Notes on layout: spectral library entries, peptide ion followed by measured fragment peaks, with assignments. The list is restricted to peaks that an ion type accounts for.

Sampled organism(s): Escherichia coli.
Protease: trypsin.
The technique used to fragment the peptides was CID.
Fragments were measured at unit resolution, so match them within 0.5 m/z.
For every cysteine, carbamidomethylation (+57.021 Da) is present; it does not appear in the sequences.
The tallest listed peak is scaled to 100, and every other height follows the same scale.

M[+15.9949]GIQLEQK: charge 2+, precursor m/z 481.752
257.14 3 y2-18
275.12 6 y2
290.14 4 a3
318.15 14 b3
386.26 5 y3-18
404.23 5 y3
428.24 3 b4-18
472.44 100 parent-18^2+
517.28 9 y4
628.38 4 y5-17
645.40 19 y5
646.36 6 y5 iso1
688.31 6 b6
758.34 5 y6
815.44 7 y7
816.38 6 b7
Confidence: almost certain, 99%